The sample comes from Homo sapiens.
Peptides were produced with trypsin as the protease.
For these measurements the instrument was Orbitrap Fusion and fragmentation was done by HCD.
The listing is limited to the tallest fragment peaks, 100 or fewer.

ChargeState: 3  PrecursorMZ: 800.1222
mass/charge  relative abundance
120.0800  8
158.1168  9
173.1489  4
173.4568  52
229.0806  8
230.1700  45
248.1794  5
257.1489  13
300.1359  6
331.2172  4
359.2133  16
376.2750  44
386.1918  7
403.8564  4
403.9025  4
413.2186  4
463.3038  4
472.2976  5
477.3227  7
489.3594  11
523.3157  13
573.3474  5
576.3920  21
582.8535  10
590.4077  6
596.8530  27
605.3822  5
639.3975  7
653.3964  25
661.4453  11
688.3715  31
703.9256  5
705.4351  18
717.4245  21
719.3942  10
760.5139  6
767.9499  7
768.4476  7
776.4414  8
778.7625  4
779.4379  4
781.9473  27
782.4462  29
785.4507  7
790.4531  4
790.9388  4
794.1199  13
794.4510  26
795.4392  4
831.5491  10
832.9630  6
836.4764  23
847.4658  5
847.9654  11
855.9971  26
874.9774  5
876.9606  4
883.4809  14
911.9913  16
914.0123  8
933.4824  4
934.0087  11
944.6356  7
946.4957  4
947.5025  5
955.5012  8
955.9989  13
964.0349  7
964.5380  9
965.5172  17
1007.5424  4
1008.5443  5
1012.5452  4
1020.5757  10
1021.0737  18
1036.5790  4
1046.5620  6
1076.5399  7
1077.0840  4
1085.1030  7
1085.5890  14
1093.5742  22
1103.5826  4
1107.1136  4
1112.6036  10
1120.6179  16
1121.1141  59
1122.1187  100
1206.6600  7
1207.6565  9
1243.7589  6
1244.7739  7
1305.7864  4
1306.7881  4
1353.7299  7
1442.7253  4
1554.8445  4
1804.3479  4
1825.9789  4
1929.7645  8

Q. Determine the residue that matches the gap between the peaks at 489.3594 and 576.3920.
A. A gap of 87.0326 fits serine (S), residue mass 87.0320.

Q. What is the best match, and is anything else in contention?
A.
1) (+229.16)-ELTDK(+229.16)FIQEMESLK(+229.16) (99%)

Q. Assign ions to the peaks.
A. tag ion (230.1700); y1 (376.2750); b4 (688.3715); b9 2+ 13C (782.4462); b9 2+ (781.9473); b6 2+ (596.8530); y10 2+ (855.9971); parent-NH3 3+ (794.4510); b7 2+ (653.3964); y5 (836.4764); y7 (1093.5742); b8 2+ (717.4245); y3 (576.3920); y13 2+ 13C (1021.0737); y4 (705.4351); y6 (965.5172); b1 (359.2133); b11 2+ (911.9913); b12 2+ 13C (955.9989); parent-H2O 3+ (794.1199); b5 2+ (523.3157); y2 (489.3594); b10 2+ 13C (847.9654); y13 2+ (1020.5757); y12 2+ 13C (964.5380); y8 13C (1207.6565); b12 2+ (955.5012); immonium F (120.0800); y8 (1206.6600); y9 (1353.7299); y12 2+ (964.0349); b10 2+ (847.4658); y6-H2O (947.5025); b3 (573.3474); b2 (472.2976); a1 (331.2172); b7 13C (1306.7881); b7 (1305.7864); b12-H2O 2+ (946.4957)

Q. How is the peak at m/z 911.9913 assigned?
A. m/z 911.9913, ion b11 2+, the first 11 residues (ELTDKFIQEME), charge 2+.

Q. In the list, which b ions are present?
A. b1, b2, b3, b4, b5, b6, b7, b8, b9, b10, b11 and b12.